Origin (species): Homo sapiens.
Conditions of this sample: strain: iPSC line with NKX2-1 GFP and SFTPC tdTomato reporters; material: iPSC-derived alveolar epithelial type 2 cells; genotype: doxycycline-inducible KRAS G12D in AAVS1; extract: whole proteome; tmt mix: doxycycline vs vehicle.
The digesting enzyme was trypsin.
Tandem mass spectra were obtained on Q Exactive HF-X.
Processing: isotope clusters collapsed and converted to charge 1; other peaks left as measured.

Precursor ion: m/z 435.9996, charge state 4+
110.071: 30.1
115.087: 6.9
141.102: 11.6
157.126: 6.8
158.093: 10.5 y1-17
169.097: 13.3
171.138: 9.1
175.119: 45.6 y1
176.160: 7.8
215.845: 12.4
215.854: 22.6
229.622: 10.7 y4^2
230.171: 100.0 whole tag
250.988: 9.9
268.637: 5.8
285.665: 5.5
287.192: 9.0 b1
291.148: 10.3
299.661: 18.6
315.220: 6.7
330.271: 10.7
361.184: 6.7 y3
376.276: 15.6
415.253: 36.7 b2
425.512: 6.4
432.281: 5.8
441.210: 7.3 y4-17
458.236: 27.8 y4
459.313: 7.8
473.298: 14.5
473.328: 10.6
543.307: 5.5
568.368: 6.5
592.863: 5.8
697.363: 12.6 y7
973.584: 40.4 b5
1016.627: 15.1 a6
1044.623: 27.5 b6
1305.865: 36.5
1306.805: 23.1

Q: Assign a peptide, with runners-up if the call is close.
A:
1. (tmt)-GQNSK(tmt)APAAPADR 99%

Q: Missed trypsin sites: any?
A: Count: 1. Location: after K5.